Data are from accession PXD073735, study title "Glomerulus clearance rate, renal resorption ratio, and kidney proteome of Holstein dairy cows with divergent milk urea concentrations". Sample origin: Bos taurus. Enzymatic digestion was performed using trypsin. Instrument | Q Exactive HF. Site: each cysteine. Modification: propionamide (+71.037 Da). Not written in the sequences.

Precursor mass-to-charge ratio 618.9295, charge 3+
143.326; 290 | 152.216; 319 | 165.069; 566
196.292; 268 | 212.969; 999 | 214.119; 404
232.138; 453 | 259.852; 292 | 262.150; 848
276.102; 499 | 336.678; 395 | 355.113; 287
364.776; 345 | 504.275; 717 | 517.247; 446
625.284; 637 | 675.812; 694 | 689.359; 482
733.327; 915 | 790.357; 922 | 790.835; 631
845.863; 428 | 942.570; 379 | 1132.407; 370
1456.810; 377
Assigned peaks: y2 (232.138), b2 (276.102), y9++ (517.247), y11++ (625.284), y12++ (675.812), y6 (689.359), y13++ (733.327), y14++ (790.357), y15-NH3++ (845.863)
Best candidate: M(ox)QNDTTDNETAEKEGR
Confidence: highly likely, 90%
Other possibilities: -
Modifications: oxidation on M1
Formula: C70H115N23O34S
Theoretical neutral mass: 1853.7697 Da
Error: -1.7 ppm
Intensity explained: 42%
Cleavages seen: 7 of 15
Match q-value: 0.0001
Stretches of unproven order: M1-Q2, T6-D7, N8-T10, A11-E14, G15-R16